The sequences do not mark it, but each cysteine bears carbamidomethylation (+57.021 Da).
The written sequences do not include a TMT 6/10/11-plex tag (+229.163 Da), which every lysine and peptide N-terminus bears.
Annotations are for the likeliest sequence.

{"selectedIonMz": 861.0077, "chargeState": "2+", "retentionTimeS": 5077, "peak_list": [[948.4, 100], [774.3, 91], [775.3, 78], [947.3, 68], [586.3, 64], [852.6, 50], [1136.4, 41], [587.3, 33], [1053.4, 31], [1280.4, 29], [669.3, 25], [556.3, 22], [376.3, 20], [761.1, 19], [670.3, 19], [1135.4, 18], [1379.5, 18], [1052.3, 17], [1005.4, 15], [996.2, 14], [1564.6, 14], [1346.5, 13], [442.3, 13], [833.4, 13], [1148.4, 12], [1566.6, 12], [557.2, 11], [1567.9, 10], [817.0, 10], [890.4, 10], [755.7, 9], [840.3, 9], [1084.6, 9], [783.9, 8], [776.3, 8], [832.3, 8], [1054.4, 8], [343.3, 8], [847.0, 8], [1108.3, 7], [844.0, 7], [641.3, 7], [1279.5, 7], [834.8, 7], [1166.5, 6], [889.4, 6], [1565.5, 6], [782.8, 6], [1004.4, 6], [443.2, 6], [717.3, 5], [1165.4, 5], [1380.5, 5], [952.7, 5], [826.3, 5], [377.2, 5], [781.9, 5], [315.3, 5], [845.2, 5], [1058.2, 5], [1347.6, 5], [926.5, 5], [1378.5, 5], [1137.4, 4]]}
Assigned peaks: y1 +K 376.3; y3 +PL 586.3; y4 +M 717.3; y5 +G 774.3; y6 +D 889.4; y7 +Y 1052.3; y8 +I 1165.4; y9 +N 1279.5; y10 +V 1378.5; b1 +L 343.3; b2 +V 442.3; b3 +N 556.3; b4 +I 669.3; b5 +Y 832.3; b6 +D 947.3; b7 +G 1004.4; b8 +M 1135.4; y8-NH3 1148.4; a1 315.3; a4 641.3; y1+i 377.2; y3+i 587.3
Top candidate: LVNIYDGMPLK 99%
Mods: only the fixed ones
Elemental formula: C74[13C]8H135N15[15N]2O20S
Theoretical neutral mass: 1719.9999 Da
Intensity explained: 41%
Backbone bonds with an ion: 9 of 10
From protein: Exostosin-like 2 (Extl2, Q9ES89)
Species: Mus musculus
Stretches of unproven order: P9-L10

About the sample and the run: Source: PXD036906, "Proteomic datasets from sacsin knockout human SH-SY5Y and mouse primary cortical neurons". The origin of the sample is Mus musculus. Protein digestion was performed with trypsin. Fragmentation was done with CID. Expect fragment mass errors of up to 0.5 m/z.